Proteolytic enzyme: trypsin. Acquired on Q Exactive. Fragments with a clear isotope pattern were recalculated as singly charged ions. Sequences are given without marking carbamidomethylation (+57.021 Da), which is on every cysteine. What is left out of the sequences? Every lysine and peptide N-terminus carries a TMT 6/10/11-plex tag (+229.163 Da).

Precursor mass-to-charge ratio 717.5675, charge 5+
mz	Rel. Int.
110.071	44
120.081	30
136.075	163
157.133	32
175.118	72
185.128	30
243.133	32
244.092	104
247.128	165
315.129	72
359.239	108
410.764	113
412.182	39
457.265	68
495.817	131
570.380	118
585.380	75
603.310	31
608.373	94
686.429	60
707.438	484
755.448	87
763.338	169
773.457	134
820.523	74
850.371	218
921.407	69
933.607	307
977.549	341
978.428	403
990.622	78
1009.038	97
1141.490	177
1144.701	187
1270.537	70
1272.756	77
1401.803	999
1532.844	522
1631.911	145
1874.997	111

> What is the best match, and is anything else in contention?
VLGAHILGPGAGEMVNEAALALEYGASCEDIAR
Confidence in the match: 99%
Other contenders: none close

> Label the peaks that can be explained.
110.07  H immonium
136.08  Y immonium
157.13  internal AL-CO
175.12  y1
185.13  internal AL
243.13  internal LE
244.09  internal NE
315.13  internal NEA
359.24  y3
410.76  b6^2
412.18  internal PGAGE
495.82  b8^2
570.38  b4
603.31  y5
608.37  b11^2
707.44  b5
763.34  y6
820.52  b6
850.37  y7
921.41  y8
933.61  b7
978.43  y9
990.62  b8
1009.04  b19^2
1141.49  y10
1144.70  b10
1270.54  y11
1272.76  b12
1401.80  b13
1532.84  b14
1631.91  b15
1875.00  b17

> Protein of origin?
Dihydrolipoyl dehydrogenase, mitochondrial (DLD, P09622), residues 450 to 482.